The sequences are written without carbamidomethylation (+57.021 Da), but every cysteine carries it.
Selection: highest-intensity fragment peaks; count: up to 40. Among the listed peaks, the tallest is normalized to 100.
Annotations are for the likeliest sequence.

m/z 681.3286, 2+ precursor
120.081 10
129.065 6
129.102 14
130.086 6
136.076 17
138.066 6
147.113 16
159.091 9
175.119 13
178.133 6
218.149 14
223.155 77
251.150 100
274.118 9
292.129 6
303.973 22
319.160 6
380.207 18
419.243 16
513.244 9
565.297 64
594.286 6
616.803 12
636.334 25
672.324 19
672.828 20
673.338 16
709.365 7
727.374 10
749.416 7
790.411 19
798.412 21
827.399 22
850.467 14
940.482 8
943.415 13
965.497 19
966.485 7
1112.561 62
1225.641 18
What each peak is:
* 175.12 = y1 +R
* 419.24 = y3 +IM
* 616.80 = y10 2+
* 943.42 = b8
* 672.32 = precursor-H2O 2+
* 672.83 = precursor-H2O 2+ isotope
Best hit: ERDNLAEDIMR
Confidence: outside chance
Precursor neutral mass: 1360.643 Da

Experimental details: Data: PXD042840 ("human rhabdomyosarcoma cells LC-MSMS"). This sample is of Homo sapiens origin. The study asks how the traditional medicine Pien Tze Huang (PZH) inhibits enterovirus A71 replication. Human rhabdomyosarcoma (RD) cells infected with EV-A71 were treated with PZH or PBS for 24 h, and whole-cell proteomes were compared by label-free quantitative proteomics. Conditions of this sample: strain: RD cell line; EV-A71 strain H; material: cells; medium: DMEM with 2% FBS; treatment: EV-A71 infection + Pien Tze Huang; dose: 20 µg/mL Pien Tze Huang; MOI 0.01; time: 24 h. Proteins were subjected to digestion with trypsin. Instrument used: Q Exactive HF. Fragmentation used: HCD.